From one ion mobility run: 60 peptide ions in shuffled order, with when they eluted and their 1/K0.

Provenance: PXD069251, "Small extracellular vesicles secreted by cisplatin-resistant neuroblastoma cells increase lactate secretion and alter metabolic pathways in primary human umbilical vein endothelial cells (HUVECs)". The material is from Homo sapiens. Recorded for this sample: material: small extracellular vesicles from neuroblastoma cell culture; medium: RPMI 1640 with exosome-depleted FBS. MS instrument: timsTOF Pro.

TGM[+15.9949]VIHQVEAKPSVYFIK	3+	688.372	27.3	0.971
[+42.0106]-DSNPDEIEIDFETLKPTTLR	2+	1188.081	47.9	1.355
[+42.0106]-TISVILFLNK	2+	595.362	55.0	0.933
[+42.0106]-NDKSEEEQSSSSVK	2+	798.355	9.2	1.013
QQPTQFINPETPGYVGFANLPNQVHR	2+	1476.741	41.3	1.376
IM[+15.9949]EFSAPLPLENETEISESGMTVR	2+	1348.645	46.5	1.334
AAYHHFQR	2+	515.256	8.9	0.843
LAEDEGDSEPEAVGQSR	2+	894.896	16.6	1.037
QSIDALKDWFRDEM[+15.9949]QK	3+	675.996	35.7	0.917
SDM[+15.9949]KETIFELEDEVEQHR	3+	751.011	34.9	0.963
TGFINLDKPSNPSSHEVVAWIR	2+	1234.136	37.2	1.291
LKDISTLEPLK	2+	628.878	26.7	0.942
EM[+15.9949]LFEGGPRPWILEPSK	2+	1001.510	40.9	1.172
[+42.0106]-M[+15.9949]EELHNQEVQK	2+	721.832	12.4	0.981
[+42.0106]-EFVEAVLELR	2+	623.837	56.0	0.927
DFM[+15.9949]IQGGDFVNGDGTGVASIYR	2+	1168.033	43.8	1.230
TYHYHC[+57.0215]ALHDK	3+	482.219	9.2	0.764
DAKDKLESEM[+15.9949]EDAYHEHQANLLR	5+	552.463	22.1	0.872
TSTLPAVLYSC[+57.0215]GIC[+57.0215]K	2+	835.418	37.7	1.062
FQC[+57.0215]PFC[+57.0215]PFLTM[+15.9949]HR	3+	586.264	36.8	0.855
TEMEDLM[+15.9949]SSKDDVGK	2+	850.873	16.7	1.074
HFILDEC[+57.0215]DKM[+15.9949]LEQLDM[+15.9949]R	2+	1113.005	32.1	1.208
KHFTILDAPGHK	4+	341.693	13.2	0.697
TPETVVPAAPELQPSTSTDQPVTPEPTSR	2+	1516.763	35.1	1.347
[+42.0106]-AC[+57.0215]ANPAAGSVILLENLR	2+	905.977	49.0	1.115
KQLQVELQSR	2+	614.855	14.8	0.916
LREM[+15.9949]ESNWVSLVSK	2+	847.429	30.5	1.085
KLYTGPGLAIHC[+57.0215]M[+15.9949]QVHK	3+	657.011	17.7	0.907
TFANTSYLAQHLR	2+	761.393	27.6	1.092
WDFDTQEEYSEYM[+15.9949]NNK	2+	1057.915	32.7	1.144
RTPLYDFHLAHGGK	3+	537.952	19.4	0.852
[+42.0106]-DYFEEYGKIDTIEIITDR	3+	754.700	50.1	0.978
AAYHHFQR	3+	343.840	8.9	0.680
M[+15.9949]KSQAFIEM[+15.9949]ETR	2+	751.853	13.8	0.989
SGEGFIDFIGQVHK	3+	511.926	38.9	0.791
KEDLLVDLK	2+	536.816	26.5	0.887
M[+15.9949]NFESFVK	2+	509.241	26.3	0.854
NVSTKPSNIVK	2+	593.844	10.8	0.921
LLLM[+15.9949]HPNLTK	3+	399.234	21.9	0.755
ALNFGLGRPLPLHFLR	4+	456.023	43.9	0.828
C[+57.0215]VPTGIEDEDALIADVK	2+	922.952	40.9	1.124
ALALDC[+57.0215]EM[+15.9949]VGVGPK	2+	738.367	28.7	1.067
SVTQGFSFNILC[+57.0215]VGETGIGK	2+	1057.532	51.7	1.198
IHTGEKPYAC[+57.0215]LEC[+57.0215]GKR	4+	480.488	11.6	0.798
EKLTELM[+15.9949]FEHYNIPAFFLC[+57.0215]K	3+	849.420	47.9	0.962
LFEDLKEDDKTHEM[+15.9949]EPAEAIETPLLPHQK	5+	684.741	33.2	0.961
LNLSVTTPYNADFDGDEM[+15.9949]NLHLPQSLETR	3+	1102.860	44.7	1.070
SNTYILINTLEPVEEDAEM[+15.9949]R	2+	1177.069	46.0	1.249
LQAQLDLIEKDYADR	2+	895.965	33.4	1.125
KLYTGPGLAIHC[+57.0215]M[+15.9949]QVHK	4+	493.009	17.7	0.780
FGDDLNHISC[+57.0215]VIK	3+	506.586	31.4	0.800
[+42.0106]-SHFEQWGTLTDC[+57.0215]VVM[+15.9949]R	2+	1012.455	39.4	1.150
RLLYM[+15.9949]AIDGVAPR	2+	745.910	28.7	1.056
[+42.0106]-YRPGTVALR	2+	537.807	22.3	0.866
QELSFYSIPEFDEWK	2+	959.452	52.2	1.117
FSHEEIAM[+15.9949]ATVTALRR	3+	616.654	25.5	0.902
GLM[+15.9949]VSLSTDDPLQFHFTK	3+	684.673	44.2	0.898
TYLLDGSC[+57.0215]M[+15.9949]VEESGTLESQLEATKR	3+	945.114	36.5	1.133
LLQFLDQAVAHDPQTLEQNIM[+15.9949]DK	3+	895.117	44.3	0.993
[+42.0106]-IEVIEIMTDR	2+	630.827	54.4	0.930